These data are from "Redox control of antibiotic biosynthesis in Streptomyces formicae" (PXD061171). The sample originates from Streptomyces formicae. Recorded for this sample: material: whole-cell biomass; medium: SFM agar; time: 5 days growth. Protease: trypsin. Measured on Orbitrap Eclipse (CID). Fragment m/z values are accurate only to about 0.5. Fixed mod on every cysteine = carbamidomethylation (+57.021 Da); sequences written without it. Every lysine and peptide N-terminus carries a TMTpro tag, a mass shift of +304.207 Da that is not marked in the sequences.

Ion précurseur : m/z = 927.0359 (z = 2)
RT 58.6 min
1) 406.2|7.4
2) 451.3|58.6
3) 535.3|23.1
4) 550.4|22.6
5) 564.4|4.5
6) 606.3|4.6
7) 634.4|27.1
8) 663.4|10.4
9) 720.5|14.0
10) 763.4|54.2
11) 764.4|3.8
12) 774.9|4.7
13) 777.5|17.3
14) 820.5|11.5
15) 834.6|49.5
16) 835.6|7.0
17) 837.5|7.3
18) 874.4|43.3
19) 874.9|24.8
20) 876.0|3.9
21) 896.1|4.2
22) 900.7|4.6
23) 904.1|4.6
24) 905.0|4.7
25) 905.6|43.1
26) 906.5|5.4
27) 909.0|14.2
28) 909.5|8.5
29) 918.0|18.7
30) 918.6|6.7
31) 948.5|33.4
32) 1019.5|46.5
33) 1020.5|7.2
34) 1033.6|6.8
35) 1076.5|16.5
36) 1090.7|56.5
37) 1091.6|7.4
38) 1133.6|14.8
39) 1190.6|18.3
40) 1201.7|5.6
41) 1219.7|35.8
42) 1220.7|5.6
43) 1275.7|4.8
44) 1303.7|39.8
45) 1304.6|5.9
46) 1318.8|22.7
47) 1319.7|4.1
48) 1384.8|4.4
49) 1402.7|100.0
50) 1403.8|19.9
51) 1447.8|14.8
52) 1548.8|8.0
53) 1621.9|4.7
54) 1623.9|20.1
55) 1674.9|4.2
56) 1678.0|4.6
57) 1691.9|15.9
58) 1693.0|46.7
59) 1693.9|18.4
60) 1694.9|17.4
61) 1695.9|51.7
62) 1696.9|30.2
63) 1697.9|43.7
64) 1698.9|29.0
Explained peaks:
* 451.3 = y1
* 550.4 = y2
* 663.4 = y3
* 720.5 = y4
* 777.5 = y5
* 834.6 = y6
* 905.6 = y7
* 1033.6 = y8
* 1090.7 = y9
* 1219.7 = y10
* 1318.8 = y11
* 1447.8 = y12
* 406.2 = b1
* 535.3 = b2
* 634.4 = b3
* 763.4 = b4
* 820.5 = b5
* 948.5 = b6
* 1019.5 = b7
* 1076.5 = b8
* 1133.6 = b9
* 1190.6 = b10
* 1303.7 = b11
* 1402.7 = b12
* 1201.7 = y10-H2O
* 1384.8 = b12-H2O
* 606.3 = a3
* 1275.7 = a11
* 918.0 = p-H2O++
* 764.4 = b4 13C
* 835.6 = y6 13C
* 906.5 = y7 13C
* 1020.5 = b7 13C
* 1091.6 = y9 13C
* 1220.7 = y10 13C
* 1304.6 = b11 13C
* 1319.7 = y11 13C
* 1403.8 = b12 13C
Likeliest peptide: TEVEGQAGGGLVK - confident
Share of listed intensity explained: 66%
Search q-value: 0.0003
Taxon: Streptomyces formicae
Stretches of unproven order: none